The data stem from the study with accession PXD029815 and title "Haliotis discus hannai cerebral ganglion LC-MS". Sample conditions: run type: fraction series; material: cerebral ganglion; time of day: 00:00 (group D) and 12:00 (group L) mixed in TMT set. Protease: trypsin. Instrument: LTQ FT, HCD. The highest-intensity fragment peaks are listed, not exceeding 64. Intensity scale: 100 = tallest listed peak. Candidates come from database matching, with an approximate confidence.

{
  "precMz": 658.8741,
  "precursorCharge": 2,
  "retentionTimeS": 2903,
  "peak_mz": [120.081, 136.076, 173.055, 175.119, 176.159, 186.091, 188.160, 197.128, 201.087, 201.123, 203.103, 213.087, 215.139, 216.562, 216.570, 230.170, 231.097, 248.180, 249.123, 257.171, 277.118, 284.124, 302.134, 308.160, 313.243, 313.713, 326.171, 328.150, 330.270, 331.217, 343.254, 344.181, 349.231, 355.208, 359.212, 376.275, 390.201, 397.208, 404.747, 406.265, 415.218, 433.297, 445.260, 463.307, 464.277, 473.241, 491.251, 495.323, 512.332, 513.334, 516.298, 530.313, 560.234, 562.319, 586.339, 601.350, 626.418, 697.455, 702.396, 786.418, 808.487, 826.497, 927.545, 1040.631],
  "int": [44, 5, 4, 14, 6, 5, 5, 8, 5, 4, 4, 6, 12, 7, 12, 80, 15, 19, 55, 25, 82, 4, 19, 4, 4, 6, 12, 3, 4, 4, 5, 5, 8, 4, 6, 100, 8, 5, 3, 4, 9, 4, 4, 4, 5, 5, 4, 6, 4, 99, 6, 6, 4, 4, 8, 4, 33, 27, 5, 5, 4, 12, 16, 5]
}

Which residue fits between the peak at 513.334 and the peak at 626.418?
The spacing of 113.084 matches leucine or isoleucine (L/I), whose residue mass is 113.084.

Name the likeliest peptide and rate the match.
FEITEALHK(+229.16)
Posterior probability: 99%

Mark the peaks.
y1 at 376.275; y2 at 513.334; y3 at 626.418; y4 at 697.455; y4^2+ at 349.231; y5 at 826.497; y6 at 927.545; y6^2+ at 464.277; y7 at 1040.631; b2 at 277.118; b3 at 390.201; b4 at 491.251; y2-H2O at 495.323; y5-H2O at 808.487; y5-H2O^2+ at 404.747; b4-H2O at 473.241; a2 at 249.123; int IT-H2O at 197.128; int EA at 201.087; int TE-CO at 203.103; int TE-H2O at 213.087; int IT at 215.139; int TE at 231.097; int TEA-H2O at 284.124; int TEA at 302.134; int EIT-H2O at 326.171; int EIT at 344.181; int ITEA at 415.218; Imm-F at 120.081; intact tag at 230.170

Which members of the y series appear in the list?
y1, y2, y3, y4, y5, y6 and y7.

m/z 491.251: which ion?
You are looking at b4 at m/z 491.251, which corresponds to the first 4 residues (FEIT), charge 1+.

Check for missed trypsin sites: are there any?
No site was missed.

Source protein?
Hemocyanin type 1 (A0A7R6RYX0), residues 1623 to 1631.